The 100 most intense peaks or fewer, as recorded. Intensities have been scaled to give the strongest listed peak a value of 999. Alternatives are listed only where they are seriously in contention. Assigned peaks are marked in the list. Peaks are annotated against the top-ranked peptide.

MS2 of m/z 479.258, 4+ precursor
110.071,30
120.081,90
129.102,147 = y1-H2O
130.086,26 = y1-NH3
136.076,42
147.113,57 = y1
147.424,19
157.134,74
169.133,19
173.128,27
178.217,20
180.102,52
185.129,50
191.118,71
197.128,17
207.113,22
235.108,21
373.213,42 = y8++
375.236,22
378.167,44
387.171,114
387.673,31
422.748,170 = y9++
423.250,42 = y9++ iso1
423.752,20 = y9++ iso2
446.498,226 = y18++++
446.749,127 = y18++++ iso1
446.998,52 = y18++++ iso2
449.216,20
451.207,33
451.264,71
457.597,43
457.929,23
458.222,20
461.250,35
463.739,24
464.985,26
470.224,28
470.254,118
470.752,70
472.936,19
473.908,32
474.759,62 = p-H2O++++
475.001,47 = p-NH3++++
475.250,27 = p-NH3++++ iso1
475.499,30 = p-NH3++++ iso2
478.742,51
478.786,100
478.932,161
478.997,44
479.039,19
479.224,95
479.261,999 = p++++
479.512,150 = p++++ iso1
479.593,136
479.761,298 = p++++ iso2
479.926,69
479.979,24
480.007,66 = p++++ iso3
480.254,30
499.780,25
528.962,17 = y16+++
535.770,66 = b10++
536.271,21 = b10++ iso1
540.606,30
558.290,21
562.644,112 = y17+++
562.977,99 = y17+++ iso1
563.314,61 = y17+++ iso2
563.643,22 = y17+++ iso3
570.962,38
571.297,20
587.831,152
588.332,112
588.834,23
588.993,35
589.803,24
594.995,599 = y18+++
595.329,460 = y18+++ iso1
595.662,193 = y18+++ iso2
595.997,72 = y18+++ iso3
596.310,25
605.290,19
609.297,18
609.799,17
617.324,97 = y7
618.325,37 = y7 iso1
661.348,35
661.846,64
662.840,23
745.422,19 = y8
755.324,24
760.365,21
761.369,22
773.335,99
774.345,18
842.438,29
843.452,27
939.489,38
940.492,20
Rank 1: MPTTSRPALDVKGGTSPAK (firm)
Molecular formula: C81H140N24O27S | Calculated monoisotopic mass: 1913.0040 Da | Intensity explained: 60% | Cleavages seen: 7 of 18 | Neutral mass: 1913.003 Da

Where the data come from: Sample conditions: run type: standard. Fragmentation was done with HCD. Origin: chemical peptide synthesis.